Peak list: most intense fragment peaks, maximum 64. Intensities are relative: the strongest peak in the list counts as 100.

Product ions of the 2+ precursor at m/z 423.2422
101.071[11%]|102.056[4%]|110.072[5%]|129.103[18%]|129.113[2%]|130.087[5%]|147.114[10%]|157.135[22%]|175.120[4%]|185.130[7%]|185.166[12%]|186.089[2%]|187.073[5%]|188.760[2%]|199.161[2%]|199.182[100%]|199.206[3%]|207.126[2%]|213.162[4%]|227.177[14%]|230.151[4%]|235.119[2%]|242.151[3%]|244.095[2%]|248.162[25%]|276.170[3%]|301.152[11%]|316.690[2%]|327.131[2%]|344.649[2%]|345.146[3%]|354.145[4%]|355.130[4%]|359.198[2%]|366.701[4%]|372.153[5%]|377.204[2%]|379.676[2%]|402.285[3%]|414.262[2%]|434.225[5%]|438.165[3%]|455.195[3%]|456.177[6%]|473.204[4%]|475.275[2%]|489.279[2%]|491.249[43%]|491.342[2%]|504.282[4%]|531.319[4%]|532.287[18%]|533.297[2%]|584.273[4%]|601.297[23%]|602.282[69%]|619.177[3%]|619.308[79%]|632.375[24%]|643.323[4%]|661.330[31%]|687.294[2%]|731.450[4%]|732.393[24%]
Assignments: y1 (147.11) | y2 (248.16) | y3 (377.20) | y4 (434.23) | y5 (491.25) | y6 (619.31) | y7 (732.39) | y7(2+) (366.70) | b2 (227.18) | y1-18 (129.10) | y1-17 (130.09) | y2-18 (230.15) | y3-18 (359.20) | y6-18 (601.30) | y6-17 (602.28) | y6-18(2+) (301.15) | a2 (199.18) | QG internal (186.09) | GE internal (187.07) | IQ internal (242.15) | GGE internal (244.10) | QGGE internal (372.15) | imm. Q (101.07) | imm. E (102.06)
Proposed peptide: LIQGGETK (confidence 0.99)
PTMs: none
Chemical formula: C36H64N10O13
Mass error: +5.2 ppm
Matched intensity: 69%
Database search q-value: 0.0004
Protein match: Protein FixC (DEACI_2543, A0A8S0VXG4)
Position in protein: 267-274
Organism: Acididesulfobacillus acetoxydans
Neutral mass: 844.470 Da
Order taken from the database: none

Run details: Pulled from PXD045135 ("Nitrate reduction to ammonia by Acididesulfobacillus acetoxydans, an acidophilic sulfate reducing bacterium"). Biological source: Acididesulfobacillus acetoxydans. The sample: strain: DSM 29876; material: cells; medium: anoxic basal medium with glycerol and yeast extract; time: mid-exponential phase; treatment: nitrate as electron acceptor (20 mM nitrate). Digestion of the proteins employed trypsin. Acquired on Orbitrap Exploris 480 with HCD.